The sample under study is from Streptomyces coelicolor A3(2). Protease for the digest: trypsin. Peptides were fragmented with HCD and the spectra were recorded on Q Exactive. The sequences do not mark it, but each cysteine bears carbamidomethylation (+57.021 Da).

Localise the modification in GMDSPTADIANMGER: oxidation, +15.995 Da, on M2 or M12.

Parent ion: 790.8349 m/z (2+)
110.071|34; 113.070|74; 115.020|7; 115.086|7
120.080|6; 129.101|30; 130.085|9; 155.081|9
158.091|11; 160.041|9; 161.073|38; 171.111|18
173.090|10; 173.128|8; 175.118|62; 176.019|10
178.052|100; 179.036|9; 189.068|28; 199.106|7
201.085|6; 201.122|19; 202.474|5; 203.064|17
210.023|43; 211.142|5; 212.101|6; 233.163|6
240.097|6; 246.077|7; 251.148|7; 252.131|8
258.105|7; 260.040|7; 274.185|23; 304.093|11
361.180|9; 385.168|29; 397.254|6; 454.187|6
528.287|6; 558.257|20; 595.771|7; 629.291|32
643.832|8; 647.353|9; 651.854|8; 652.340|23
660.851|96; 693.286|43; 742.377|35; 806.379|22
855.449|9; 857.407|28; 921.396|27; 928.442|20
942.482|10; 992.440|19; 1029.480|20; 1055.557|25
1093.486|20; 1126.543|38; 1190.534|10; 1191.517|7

The fragment evidence, b(2) at 189.068, y(6) at 693.286 and y(8) at 921.396, agrees with M12 but not with M2. Assigned site M12: GMDSPTADIANM[Oxidation]GER.

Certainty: 99%
Fragment annotation: 158.091: y(1)-NH3; 161.073: a(2); 175.118: y(1); 189.068: b(2); 304.093: b(3); 361.180: y(3); 385.168: int. PTAD; 558.257: y(5)-CH4SO; 595.771: y(11) 2+; 629.291: y(6)-CH4SO; 693.286: y(6); 742.377: y(7)-CH4SO; 806.379: y(7); 857.407: y(8)-CH4SO; 921.396: y(8); 928.442: y(9)-CH4SO; 992.440: y(9); 1029.480: y(10)-CH4SO; 1093.486: y(10); 1126.543: y(11)-CH4SO; 1190.534: y(11)